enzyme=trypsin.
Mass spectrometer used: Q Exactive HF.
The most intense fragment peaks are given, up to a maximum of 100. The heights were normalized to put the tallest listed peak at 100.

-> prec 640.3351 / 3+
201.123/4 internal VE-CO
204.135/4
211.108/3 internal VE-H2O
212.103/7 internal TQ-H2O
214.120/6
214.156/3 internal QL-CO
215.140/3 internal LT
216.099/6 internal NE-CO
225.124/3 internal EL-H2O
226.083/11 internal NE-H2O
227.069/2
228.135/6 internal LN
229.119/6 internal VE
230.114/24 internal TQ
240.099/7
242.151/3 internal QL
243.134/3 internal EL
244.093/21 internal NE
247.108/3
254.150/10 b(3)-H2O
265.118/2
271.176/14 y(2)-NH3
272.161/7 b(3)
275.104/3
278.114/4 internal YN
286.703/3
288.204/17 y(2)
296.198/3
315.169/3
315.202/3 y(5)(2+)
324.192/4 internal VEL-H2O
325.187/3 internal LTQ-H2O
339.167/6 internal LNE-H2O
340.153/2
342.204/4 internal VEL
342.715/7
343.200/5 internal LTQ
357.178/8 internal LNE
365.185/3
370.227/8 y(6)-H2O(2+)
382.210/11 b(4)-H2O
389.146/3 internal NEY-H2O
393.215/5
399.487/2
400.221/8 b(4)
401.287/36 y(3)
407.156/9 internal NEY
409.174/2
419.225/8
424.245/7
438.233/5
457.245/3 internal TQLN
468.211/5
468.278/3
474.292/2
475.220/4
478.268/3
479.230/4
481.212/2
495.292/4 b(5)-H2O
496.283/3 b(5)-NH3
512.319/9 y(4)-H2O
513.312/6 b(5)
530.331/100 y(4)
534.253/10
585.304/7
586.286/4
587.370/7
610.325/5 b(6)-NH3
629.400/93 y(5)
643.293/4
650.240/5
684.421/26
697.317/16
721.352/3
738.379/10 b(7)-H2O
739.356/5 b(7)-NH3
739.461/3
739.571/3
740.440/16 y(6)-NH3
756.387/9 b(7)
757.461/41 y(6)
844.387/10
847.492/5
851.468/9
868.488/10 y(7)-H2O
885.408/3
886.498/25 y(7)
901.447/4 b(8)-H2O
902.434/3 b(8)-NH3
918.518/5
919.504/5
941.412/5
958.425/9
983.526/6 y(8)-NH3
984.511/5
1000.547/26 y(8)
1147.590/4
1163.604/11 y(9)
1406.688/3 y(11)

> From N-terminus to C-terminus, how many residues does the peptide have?
Peptide length = 16 residues.

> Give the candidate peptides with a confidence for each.
1. GLTQLNEYNEQVELLR [very strong]

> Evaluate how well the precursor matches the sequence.
The calculated m/z is 640.3338, so the error is +2.0 ppm.

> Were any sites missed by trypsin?
No missed cleavages.

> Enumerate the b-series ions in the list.
b3, b4, b5 and b7.

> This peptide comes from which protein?
Endoribonuclease CG2145-like (LOC113518102, A0A6J1WSG1), residues 191 to 206.